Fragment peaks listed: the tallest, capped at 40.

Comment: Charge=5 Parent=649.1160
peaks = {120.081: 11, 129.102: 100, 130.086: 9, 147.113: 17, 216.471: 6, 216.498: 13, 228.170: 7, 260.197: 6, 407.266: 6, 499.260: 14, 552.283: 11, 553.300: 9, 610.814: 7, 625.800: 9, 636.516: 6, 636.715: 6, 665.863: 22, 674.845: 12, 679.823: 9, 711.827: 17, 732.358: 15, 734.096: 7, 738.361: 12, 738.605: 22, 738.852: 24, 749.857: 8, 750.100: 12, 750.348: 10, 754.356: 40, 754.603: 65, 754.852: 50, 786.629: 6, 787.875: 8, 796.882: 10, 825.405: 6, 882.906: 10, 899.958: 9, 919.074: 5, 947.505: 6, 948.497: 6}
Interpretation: VKPPRPRAPESDM[+15.9949]GDEDQDQERDAVFLK (0.90)
PTMs: oxidation on M13
Formula: C136H217N41O49S
Calculated monoisotopic mass: 3240.5470 Da
Precursor mass error: -1.0 ppm
Matched intensity: 41%
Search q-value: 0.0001
Source protein: Band 4.1-like protein 1 (Epb41l1, Q9Z2H5)
Precursor neutral mass: 3240.544 Da
Residues whose order the peaks leave open: V1-K2, P3-D12, G14-D15, Q20-V25
Peak identities:
mz,ion
147.113,y1
260.197,y2
407.266,y3
553.300,y9++
610.814,y10++
674.845,y11++
732.358,y12++
796.882,y13++
882.906,y15++
228.170,b2
665.863,b12++
825.405,b15++
129.102,y1-H2O
130.086,y1-NH3
787.875,y13-H2O++
120.081,imm. F

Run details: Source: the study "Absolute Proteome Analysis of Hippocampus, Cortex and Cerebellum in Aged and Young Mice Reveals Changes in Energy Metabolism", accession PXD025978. This sample is of Mus musculus origin. The sample: strain: C57BL/10J; extract: SDS lysate, MED FASP LysC and trypsin digest. Protein digestion was performed with trypsin. Instrument: Q Exactive HF (fragmentation by HCD).